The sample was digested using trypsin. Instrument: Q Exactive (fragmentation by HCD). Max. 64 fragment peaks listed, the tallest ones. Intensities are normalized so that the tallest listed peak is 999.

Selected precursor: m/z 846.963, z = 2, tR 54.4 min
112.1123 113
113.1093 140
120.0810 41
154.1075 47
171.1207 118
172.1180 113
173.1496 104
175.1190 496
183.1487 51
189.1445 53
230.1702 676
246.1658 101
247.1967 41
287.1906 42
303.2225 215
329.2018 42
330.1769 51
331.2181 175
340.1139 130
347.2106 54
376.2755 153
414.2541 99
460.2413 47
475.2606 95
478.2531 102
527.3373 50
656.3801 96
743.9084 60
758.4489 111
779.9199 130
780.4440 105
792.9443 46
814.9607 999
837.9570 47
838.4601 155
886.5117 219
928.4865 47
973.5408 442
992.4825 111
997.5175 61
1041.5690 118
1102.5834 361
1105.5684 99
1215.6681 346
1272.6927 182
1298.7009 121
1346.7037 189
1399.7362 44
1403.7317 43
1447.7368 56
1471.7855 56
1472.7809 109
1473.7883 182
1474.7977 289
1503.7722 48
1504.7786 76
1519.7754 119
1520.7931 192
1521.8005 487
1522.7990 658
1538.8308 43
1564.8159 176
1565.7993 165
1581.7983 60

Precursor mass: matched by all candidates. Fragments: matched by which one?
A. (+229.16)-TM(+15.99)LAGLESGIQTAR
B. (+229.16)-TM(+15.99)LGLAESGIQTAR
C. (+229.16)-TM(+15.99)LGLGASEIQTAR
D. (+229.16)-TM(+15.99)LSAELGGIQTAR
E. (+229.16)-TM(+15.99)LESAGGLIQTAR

The peptide is (+229.16)-TM(+15.99)LESAGGLIQTAR (E).

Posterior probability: 0.99
Assignments: y1+ at 175.1190, tag ion at 230.1702, a1+ at 303.2225, y3-NH3+ at 330.1769, b1+ at 331.2181, b2-CH4SO+ at 414.2541, b2-H2O+ at 460.2413, y4+ at 475.2606, b2+ at 478.2531, b3-CH4SO+ at 527.3373, b4-CH4SO+ at 656.3801, y7+ at 758.4489, prec-CH4SO++ at 814.9607, prec-H2O++ at 837.9570, y9+ at 886.5117, b8-CH4SO+ at 928.4865, y10+ at 973.5408, b8+ at 992.4825, b9-CH4SO+ at 1041.5690, y11+ at 1102.5834, b9+ at 1105.5684, y12+ at 1215.6681, y13-CH4SO+ at 1298.7009, b11+ at 1346.7037